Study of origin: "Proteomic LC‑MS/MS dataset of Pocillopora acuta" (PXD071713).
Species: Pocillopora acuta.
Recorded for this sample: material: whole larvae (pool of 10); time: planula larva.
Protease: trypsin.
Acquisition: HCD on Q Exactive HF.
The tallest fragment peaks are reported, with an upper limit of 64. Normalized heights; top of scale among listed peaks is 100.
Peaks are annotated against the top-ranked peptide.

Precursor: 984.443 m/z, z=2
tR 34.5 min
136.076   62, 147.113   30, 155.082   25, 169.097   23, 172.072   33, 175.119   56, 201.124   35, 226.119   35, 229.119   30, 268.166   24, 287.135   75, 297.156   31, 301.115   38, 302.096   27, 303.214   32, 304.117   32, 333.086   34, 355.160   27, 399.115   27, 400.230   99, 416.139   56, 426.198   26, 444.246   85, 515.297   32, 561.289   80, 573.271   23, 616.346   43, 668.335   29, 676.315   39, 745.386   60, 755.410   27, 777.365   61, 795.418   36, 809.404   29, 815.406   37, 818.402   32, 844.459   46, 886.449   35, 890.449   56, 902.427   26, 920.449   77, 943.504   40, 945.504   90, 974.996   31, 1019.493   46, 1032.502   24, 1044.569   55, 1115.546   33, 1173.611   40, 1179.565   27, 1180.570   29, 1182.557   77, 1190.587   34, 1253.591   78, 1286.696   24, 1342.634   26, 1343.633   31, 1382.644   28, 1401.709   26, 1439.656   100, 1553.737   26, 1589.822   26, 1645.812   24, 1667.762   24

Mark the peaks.
136.076 immonium Y
147.113 y1
172.072 b2
301.115 b3
302.096 int(GED)
399.115 b4-NH3
416.139 b4
561.289 y5
676.315 y6
777.365 y7
890.449 y8
1019.493 y9
1182.557 y10
1253.591 y11
1382.644 y12
1439.656 y13
1667.762 y15

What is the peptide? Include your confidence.
NGEDLGEAYELTDGLEDK (confidence 99%)
Likely interfering peptide: APQEFTIDTTEAGDADLEVTVETPDRK (3+), giving b2 169.097, b3 297.156, y2 303.214, b4 426.198, y4 515.297, b5 573.271, y5 616.346, y6 745.386, y7 844.459, b8 902.427, y8 945.504, y9 1044.569, y10 1173.611, y11 1286.696